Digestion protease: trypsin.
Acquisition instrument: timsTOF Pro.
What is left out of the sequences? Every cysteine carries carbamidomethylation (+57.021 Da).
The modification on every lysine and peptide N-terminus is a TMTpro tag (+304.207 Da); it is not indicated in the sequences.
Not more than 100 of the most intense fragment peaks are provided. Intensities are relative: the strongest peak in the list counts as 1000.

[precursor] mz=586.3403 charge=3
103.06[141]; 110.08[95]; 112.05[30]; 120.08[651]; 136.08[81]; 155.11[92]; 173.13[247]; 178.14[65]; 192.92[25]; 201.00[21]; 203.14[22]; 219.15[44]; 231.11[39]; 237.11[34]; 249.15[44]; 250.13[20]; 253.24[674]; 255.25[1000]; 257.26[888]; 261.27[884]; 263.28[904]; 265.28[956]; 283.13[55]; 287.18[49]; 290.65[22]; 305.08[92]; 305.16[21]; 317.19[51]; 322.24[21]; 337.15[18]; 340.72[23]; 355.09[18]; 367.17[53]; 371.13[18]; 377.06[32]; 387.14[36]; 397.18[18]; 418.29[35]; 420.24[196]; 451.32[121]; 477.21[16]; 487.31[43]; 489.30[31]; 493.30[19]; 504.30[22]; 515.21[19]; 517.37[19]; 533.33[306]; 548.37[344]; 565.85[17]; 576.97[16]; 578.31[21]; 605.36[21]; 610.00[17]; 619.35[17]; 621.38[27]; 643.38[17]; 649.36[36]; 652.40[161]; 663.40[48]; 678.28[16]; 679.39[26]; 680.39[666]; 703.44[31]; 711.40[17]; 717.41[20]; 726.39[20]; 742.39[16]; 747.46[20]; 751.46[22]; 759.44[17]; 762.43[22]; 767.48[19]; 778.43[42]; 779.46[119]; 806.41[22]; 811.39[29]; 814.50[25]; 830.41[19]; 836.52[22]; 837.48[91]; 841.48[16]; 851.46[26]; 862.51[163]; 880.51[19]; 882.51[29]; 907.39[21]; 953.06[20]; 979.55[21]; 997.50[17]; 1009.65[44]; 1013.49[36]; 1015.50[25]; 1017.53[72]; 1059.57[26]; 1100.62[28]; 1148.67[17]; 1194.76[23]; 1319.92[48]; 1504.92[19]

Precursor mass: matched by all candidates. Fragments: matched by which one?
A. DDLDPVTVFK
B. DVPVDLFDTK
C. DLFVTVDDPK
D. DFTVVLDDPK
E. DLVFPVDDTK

C.

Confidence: 99%
Fragment annotation:
451.32  y1 +K
548.37  y2 +P
663.40  y3 +D
778.43  y4 +D
420.24  b1 +D
533.33  b2 +L
680.39  b3 +F
779.46  b4 +V
880.51  b5 +T
862.51  b5-H2O
652.40  a3
120.08  immonium F